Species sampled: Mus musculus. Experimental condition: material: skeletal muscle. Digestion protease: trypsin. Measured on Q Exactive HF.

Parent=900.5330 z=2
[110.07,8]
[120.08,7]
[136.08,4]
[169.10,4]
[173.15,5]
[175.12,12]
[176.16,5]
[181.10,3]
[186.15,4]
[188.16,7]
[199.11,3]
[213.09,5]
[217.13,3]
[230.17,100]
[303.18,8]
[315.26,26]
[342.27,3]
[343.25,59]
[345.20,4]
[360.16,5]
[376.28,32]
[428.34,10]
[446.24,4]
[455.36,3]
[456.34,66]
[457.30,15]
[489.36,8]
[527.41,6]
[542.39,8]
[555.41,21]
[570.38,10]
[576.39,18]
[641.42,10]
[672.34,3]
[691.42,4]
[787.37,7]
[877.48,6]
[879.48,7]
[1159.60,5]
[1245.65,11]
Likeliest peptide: (+229.16)-LLVPAAEGEDSLK(+229.16)
Posterior probability: 99%
Lower-ranked matches: n/a
Modifications: a TMT 6/10/11-plex tag on the N-terminus and a TMT 6/10/11-plex tag on K13
Formula: C75[13C]8H140N16[15N]2O25
Theoretical neutral mass: 1799.0446 Da
Share of listed intensity explained: 70%
Backbone bonds with an ion: 8 of 12
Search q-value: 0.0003
Protein match: KH domain-containing RNA-binding protein QKI (Qki, Q9QYS9)
Protein positions: 178-190
Protein's organism: Mus musculus
Neutral mass: 1799.051 Da
Order not shown by the fragments: P4-E7, G8-E9
Peak identities: y1 = 376.28, y2 = 489.36, y3 = 576.39, y4 = 691.42, y6 = 877.48, y10 = 1245.65, b1 = 343.25, b2 = 456.34, b3 = 555.41, a1 = 315.26, a2 = 428.34, a3 = 527.41, int PA = 169.10, whole tag = 230.17